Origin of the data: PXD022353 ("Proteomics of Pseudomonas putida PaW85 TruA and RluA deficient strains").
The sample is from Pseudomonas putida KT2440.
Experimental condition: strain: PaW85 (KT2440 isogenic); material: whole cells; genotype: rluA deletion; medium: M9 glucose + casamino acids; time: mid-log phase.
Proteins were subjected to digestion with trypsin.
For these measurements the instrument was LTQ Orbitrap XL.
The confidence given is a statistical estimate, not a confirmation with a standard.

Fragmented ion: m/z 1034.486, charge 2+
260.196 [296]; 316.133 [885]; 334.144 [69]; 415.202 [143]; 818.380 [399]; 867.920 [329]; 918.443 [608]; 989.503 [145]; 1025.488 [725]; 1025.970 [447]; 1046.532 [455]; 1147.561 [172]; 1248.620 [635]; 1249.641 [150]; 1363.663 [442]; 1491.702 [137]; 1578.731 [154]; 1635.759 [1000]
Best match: MTTVGSQDTTGPMTRDELK
Certainty: 0.99
Formula: C83H142N24O33S2; Monoisotopic mass: 2066.9613 Da; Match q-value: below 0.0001; Protein match: Aconitate hydratase B (acnB, Q88KF1); Residues: 411-429; Organism: Pseudomonas putida; Order not shown by the fragments: M1-T2, P12-E17, L18-K19
Peak identities:
1635.76  y15
316.13  b3-H2O
1025.49  p-H2O++
1248.62  y11
918.44  y17++
1046.53  y9
1025.97  p-NH3++
1363.66  y12
818.38  y15++
867.92  y16++
260.20  y2
1147.56  y10
1578.73  y14
989.50  y8
415.20  b4-H2O
1491.70  y13
334.14  b3